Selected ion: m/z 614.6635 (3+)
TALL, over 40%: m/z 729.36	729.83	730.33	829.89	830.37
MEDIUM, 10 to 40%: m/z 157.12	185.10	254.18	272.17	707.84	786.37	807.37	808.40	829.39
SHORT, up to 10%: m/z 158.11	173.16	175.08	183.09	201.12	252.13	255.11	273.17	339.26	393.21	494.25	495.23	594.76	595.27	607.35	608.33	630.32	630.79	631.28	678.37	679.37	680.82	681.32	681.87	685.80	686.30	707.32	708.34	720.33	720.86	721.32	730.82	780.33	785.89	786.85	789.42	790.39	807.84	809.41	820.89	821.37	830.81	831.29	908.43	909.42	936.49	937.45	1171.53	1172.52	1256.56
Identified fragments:
157.12	a2 or y1-H2O
175.08	y1
185.10	b2
254.18	b3-H2O
272.17	b3
393.21	y3
494.25	y4
495.23	y4 iso1
594.76	y10++
607.35	y5
608.33	y5 iso1
630.32	y11++
678.37	y6
679.37	y6 iso1
681.32	y12++
729.83	y13++
786.37	y14++
829.39	y7
829.89	y15++
1171.53	y10-NH3
1172.52	y10-NH3 iso1
Assignment: ALSLPTAPYVEALTFAR, carrying a sodium ion in place of a proton (+21.982 Da) at an undetermined site
ID confidence: 0.90
Alternative assignments: none close
From protein: Phycobilisome protein (Tery_0996, Q117F0) | Residues: 119-135 | Measured neutral mass: 1840.969 Da

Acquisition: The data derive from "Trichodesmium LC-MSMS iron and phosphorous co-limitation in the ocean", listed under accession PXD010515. Material from Trichodesmium erythraeum IMS101 was analysed. Experimental condition: strain: IMS101. The protease here was trypsin. Source instrument: Orbitrap Fusion. Fragment m/z values are accurate only to about 0.5.